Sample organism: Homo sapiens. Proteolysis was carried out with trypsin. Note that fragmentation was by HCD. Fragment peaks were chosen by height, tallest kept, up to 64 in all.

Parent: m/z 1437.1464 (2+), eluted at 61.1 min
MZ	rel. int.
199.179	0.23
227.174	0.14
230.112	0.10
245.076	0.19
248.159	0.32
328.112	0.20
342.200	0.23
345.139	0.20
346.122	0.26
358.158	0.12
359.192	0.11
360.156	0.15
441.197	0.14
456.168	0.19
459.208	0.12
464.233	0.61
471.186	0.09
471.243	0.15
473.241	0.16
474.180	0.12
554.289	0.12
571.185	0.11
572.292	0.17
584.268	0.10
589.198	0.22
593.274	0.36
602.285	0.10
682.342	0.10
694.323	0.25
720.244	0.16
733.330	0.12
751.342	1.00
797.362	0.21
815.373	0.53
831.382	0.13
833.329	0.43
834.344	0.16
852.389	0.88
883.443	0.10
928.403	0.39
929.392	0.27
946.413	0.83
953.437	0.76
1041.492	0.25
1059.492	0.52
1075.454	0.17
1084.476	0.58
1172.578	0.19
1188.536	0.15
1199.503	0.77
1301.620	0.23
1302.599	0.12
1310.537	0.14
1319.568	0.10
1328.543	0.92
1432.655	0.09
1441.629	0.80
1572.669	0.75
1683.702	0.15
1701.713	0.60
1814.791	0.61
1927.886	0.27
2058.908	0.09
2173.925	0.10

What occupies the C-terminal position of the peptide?
Residue: lysine (K).

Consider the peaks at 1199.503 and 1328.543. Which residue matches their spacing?
Gap 129.040: glutamate (E), residue mass 129.043.

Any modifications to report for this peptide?
No, nothing to report.

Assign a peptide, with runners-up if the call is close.
LIDETQDMLLEMLEDMTTGTESETK (0.99)

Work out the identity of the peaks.
248.159 = y2, 464.233 = y4, 593.274 = y5, 694.323 = y6, 751.342 = y7, 852.389 = y8, 953.437 = y9, 1084.476 = y10, 1199.503 = y11, 1328.543 = y12, 1441.629 = y13, 1572.669 = y14, 1701.713 = y15, 1814.791 = y16, 1927.886 = y17, 2058.908 = y18, 2173.925 = y19, 227.174 = b2, 342.200 = b3, 471.243 = b4, 572.292 = b5, 815.373 = b7, 946.413 = b8, 1059.492 = b9, 1172.578 = b10, 1301.620 = b11, 1432.655 = b12, 359.192 = y3-H2O, 733.330 = y7-H2O, 1310.537 = y12-H2O, 1683.702 = y15-H2O, 682.342 = b6-H2O, 797.362 = b7-H2O, 928.403 = b8-H2O, 929.392 = b8-NH3, 1041.492 = b9-H2O, 199.179 = a2, 230.112 = int(TQ), 245.076 = int(DE), 328.112 = int(DET-H2O), 345.139 = int(TQD), 346.122 = int(DET), 358.158 = int(IDE), 360.156 = int(DML), 459.208 = int(IDET), 473.241 = int(DMLL), 474.180 = int(DETQ)

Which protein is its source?
E3 ubiquitin-protein ligase UBR4 (UBR4, Q5T4S7), residues 4283 to 4307.

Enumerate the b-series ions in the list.
b2, b3, b4, b5, b7, b8, b9, b10, b11 and b12.

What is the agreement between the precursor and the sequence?
The expected m/z is 1437.1531, making the error -4.6 ppm.